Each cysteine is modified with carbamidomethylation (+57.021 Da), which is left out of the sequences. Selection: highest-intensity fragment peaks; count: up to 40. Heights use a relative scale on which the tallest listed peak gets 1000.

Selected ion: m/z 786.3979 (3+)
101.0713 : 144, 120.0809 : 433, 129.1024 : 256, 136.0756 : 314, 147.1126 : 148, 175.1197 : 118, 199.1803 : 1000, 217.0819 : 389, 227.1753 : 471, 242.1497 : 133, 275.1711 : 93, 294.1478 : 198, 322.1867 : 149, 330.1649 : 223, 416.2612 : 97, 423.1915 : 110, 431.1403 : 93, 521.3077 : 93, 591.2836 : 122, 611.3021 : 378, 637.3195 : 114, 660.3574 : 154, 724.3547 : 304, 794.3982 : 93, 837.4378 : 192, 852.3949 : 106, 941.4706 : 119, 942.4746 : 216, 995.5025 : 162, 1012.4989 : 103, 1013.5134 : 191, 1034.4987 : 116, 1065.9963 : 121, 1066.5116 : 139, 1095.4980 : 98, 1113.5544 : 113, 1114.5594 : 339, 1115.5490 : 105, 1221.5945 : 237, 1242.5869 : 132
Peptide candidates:
* LLEGEDIKTTEYQLSTLEM[Oxidation]K (confidence 90%)
Chemical formula: C102H169N23O38S; Precursor error: -0.0 ppm; Explained intensity: 46%; Protein match: Keratin, type I cytoskeletal 20 (Krt20, Q9D312); Protein positions: 380-399; Species: Mus musculus
Matched peaks: y1 (147.1126), y2 (294.1478), y3 (423.1915), y5 (637.3195), y6 (724.3547), y7 (837.4378), y13++ (794.3982), b2 (227.1753), y1-H2O (129.1024), y6-CH4SO (660.3574), y19-H2O++ (1113.5544), a2 (199.1803), internal EGED (431.1403), Imm-Q (101.0713), Imm-Y (136.0756)

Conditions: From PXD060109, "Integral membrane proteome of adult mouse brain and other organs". Material from Mus musculus was analysed. Sample conditions: genotype: wild type; material: intestine; extract: integral membrane fraction (carbonate-extracted); time: adult. Proteolysis was carried out with trypsin.